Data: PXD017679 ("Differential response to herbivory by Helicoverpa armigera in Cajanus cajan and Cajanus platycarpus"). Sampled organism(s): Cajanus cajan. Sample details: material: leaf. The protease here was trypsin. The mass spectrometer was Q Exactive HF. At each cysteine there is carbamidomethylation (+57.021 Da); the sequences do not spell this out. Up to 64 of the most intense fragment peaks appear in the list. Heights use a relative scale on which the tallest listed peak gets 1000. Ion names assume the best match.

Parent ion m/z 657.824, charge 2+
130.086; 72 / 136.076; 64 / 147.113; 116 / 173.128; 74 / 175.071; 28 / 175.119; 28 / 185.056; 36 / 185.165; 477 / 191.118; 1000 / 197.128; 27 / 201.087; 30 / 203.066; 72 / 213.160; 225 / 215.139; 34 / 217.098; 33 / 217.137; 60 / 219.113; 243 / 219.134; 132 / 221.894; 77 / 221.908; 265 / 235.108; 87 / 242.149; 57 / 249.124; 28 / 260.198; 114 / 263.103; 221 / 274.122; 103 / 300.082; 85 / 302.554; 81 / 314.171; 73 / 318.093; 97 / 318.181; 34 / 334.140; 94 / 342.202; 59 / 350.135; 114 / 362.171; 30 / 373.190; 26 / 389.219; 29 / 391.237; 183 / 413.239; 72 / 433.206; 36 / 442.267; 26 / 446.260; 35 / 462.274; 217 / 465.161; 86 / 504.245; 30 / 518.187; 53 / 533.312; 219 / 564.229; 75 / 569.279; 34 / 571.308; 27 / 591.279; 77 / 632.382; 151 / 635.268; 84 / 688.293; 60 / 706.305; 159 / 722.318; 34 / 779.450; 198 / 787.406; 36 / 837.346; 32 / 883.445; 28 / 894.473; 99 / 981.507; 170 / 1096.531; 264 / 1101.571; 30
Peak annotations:
191.118: a2
1096.531: y10
219.113: b2
263.103: FD internal
533.312: y5
462.274: y4
779.450: y7
391.237: y3
981.507: y9
632.382: y6
147.113: y1
350.135: FDS internal
260.198: y2
274.122: AAM internal
894.473: y8
318.093: DSD internal
334.140: b3
235.108: FD-28 internal
465.161: FDSD internal
300.082: DSD-18 internal
130.086: y1-17
203.066: DS internal
242.149: VAA internal
518.187: b5-18
185.056: DS-18 internal
433.206: DFVA internal
318.181: FVA internal
362.171: DFV internal
389.219: FVAA internal
175.071: DS-28 internal
373.190: VAAM internal
Sequence: AFDSDFVAAMIK
Confidence: 99%
Mods: none
Molecular formula: C60H91N13O18S
Theoretical neutral mass: 1313.6326 Da
Backbone bonds with an ion: 10 of 11
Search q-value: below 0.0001
Measured neutral mass: 1313.633 Da
Residues the ladder does not order: A1-F2